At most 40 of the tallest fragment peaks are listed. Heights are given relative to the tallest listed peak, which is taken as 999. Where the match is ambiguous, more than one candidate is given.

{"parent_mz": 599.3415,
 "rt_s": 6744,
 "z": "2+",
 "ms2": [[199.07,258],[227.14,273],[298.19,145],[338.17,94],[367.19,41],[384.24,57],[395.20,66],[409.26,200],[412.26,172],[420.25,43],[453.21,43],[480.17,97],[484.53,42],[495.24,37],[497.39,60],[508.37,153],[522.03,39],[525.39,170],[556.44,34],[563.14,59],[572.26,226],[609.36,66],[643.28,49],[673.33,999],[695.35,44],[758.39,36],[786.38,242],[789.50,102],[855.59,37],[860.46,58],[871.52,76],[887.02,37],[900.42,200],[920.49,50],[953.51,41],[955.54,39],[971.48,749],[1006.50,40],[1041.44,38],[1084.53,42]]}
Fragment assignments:
  338.17 y2+ +YR
  409.26 y3+ +A
  572.26 y4+ +Y
  673.33 y5+ +T
  786.38 y6+ +I
  900.42 y7+ +N
  971.48 y8+ +A
  1084.53 y9+ +L
  227.14 b2+ +IL
  298.19 b3+ +A
  412.26 b4+ +N
  525.39 b5+ +I
  789.50 b7+ +TY
  860.46 b8+ +A
  953.51 y8-H2O+
  395.20 b4-NH3+
  508.37 b5-NH3+
  609.36 b6-NH3+
  1006.50 b9-NH3+
  199.07 a2+
  384.24 a4+
  497.39 a5+
Interpretation: ILANITYAYR (confident, 99%)
Modifications: none
Chemical formula: C56H88N14O15
Bonds covered: 8 of 9
Protein: Proteasome subunit beta (CGC20_29060, A0A3Q8IIY4)
Residues: 181-190
Protein's organism: Leishmania donovani
Neutral mass: 1196.668 Da

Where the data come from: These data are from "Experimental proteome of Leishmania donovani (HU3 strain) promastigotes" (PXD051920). The sample was sourced from Leishmania donovani. Deep proteome profiling of Leishmania donovani HU3 promastigotes used for proteogenomic re-annotation of the genome, including new protein-coding genes, N-terminal extensions and post-translational modifications. A single cultured sample was digested by different procedures (S-Trap or in-gel, trypsin or chymotrypsin) and analysed by LC-MS/MS; there are no experimental groups. Conditions of this sample: strain: HU3; material: promastigote cells; time: mid-logarithmic growth phase; medium: RPMI with 10% fetal bovine serum and hemin. Proteolytic enzyme: trypsin. The instrument in this experiment was LTQ Orbitrap Velos. Expect fragment mass errors of up to 0.5 m/z.